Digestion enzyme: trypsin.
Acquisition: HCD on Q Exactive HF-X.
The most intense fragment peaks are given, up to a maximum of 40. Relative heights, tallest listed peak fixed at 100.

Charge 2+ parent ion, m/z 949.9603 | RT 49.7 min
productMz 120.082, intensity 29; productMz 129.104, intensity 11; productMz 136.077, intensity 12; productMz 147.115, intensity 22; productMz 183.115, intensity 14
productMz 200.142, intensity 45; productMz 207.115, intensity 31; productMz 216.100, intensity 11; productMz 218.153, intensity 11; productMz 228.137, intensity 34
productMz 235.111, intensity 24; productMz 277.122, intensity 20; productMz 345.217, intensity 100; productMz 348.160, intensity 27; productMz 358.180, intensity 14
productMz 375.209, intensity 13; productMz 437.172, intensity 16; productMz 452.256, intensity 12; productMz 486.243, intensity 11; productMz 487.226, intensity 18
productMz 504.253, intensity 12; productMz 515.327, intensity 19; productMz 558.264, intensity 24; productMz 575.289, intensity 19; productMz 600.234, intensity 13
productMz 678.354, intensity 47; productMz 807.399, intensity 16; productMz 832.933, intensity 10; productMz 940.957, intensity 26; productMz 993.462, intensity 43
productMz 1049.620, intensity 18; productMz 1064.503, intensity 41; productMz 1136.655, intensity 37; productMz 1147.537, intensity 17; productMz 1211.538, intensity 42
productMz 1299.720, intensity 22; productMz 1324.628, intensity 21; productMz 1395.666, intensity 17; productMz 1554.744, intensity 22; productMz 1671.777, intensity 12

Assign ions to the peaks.
120.082 = F immonium, 129.104 = y1-H2O, 147.115 = y1, 200.142 = a2, 218.153 = y2, 228.137 = b2, 277.122 = FE internal, 348.160 = FEA internal, 358.180 = b3-NH3, 375.209 = b3, 452.256 = y4, 486.243 = b4-H2O, 487.226 = b4-NH3, 504.253 = b4, 558.264 = b5-NH3, 575.289 = b5, 678.354 = y6, 807.399 = y7, 940.957 = parent-H2O^2, 993.462 = y9, 1064.503 = y10, 1147.537 = y11-CH4SO, 1211.538 = y11, 1324.628 = y12, 1395.666 = y13, 1671.777 = y15

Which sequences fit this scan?
QVFEAIM[Oxidation]AGEEPESFAK, confident, 99%
Probable second peptide in the scan: SFSDYYSGVQHIGIPTK (2+, m/z 949.98): 235.111 = b2, 345.217 = y3, 437.172 = b4, 515.327 = y5, 600.234 = b5, 1049.620 = y10, 1136.655 = y11, 1299.720 = y12, 1554.744 = b14